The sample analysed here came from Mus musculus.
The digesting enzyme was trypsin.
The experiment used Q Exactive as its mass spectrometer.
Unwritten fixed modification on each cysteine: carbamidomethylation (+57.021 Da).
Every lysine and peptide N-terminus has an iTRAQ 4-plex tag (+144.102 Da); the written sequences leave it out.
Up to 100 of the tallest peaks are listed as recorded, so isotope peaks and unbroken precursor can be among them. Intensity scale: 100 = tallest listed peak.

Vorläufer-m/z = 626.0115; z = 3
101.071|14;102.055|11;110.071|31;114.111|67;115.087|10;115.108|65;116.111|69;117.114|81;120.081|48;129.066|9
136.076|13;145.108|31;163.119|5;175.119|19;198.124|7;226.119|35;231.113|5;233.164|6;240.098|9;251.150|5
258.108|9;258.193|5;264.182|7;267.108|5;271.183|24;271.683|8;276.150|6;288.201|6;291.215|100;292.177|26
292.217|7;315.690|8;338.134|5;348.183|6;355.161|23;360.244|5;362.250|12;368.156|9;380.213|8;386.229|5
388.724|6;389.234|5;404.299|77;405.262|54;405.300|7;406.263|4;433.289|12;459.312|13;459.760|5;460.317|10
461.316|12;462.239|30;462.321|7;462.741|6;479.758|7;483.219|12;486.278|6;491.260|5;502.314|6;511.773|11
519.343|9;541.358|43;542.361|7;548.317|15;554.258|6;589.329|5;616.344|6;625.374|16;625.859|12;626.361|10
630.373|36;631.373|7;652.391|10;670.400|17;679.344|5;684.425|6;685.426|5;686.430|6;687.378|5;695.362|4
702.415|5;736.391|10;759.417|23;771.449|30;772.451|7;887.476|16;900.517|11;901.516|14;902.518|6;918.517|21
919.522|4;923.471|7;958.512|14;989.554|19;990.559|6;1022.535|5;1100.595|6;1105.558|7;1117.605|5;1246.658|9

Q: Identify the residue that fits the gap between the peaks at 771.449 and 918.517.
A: Gap 147.068: phenylalanine (F), residue mass 147.068.

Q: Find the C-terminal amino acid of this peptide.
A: Lysine (K).

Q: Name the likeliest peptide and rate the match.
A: FLPQEQAFTEHLK
Assignment confidence: secure, 99%

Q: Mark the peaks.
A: y1 = 291.22, reporter = 117.11, y2 = 404.30, reporter = 116.11, reporter = 114.11, reporter = 115.11, b2 = 405.26, Imm-F = 120.08, y3 = 541.36, b4 = 630.37, internal PQ = 226.12, tag ion = 145.11, Imm-H = 110.07, y5 = 771.45, b1 = 292.18, y3++ = 271.18, internal PQE = 355.16, b5 = 759.42, y6 = 918.52, y7 = 989.55, y4 = 670.40, b6 = 887.48, Imm-Q = 101.07, b7 = 958.51, internal PQEQ = 483.22, Imm-E = 102.06, y11++ = 736.39, y4-H2O = 652.39, internal QE = 258.11, internal QE-H2O = 240.10, y9 = 1246.66, internal TEH = 368.16, y3++ isotope = 271.68, y1 isotope = 292.22, b4 isotope = 631.37, y2 isotope = 405.30, a1 = 264.18, y5 isotope = 772.45, internal PQ-CO = 198.12, y3 isotope = 542.36, internal PQEQA = 554.26, y8-NH3 = 1100.60, y7 isotope = 990.56, b3 = 502.31, y7-H2O++ = 486.28, y5++ = 386.23, y6++ = 459.76, internal EH = 267.11, y10-NH3++ = 679.34, y8 = 1117.61, internal HL = 251.15, y11+++ = 491.26, y6 isotope = 919.52, b2 isotope = 406.26